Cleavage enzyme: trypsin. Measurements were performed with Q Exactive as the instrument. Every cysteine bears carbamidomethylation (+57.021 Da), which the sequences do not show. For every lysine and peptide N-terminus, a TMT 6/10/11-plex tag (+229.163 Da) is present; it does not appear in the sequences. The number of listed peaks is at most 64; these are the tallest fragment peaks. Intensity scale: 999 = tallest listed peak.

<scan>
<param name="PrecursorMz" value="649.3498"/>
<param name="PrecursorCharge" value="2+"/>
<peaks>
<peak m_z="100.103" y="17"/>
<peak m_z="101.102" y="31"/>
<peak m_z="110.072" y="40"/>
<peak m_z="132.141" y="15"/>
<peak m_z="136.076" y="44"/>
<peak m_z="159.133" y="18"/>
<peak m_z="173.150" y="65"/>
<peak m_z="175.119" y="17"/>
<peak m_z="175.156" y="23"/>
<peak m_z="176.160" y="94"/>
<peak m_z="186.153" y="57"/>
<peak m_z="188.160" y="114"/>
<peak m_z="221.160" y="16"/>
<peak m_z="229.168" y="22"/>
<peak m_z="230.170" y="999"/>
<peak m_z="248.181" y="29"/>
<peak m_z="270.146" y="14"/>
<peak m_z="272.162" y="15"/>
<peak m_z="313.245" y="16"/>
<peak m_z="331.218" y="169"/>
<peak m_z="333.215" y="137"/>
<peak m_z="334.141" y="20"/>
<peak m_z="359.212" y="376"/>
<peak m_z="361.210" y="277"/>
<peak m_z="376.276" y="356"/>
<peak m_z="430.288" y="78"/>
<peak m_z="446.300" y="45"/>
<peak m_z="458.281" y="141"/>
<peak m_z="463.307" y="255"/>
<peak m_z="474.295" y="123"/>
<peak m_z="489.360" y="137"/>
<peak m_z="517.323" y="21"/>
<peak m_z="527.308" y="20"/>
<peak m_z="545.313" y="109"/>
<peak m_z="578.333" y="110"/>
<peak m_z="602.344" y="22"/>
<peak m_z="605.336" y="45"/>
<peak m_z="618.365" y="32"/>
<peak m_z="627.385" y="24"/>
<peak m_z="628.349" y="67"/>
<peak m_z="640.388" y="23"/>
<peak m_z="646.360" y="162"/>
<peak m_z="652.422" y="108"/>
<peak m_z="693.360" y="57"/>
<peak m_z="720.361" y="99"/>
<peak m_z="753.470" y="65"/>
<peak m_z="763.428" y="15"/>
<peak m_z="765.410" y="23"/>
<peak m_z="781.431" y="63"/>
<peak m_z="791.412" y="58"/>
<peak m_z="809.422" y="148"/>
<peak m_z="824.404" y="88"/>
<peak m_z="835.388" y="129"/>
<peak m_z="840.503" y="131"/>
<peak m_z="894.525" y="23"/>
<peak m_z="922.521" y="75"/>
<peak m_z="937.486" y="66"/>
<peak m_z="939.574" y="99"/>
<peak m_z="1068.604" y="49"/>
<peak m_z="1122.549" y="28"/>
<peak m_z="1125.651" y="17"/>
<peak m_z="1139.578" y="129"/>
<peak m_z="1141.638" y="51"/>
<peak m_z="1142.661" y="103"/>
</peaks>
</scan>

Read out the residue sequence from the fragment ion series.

Converting the precursor at m/z 649.3498 (2+) to neutral mass gives 1296.685 Da.

y ladder as read from the C-terminus, with water plus a proton (19.018) as the base:
y1 376.276: +357.258 = K(+229.16)
y2 463.307: +87.031 = S
y3 578.333: +115.026 = D
y4 693.360: +115.027 = D
y5 824.404: +131.044 = M
y6 937.486: +113.082 = L/I
Beyond the last y ion, up to the whole peptide (MH+): 360.21 = M with the terminal +229.16

The b series goes from the N-terminus, and its starting value is a proton (1.007):
b1 361.210: +360.203 = M with the terminal +229.16
b2 474.295: +113.085 = L/I
b3 605.336: +131.041 = M
b4 720.361: +115.025 = D
b5 835.388: +115.027 = D
Difference between MH+ less water and the last b ion: 444.29 = maybe K(+229.16) + S; order not shown

Peptide: MIMDDSK | calculated mass: 1296.682 Da. The mass differences alone cannot distinguish L from I.

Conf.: very high
Assignments:
ion	m/z
whole tag	230.170
y1	376.276
b1	361.210
y2	463.307
a1	333.215
b5	835.388
b2	474.295
y3	578.333
b4	720.361
y5	824.404
y6	937.486
y4	693.360
b3	605.336
a2	446.300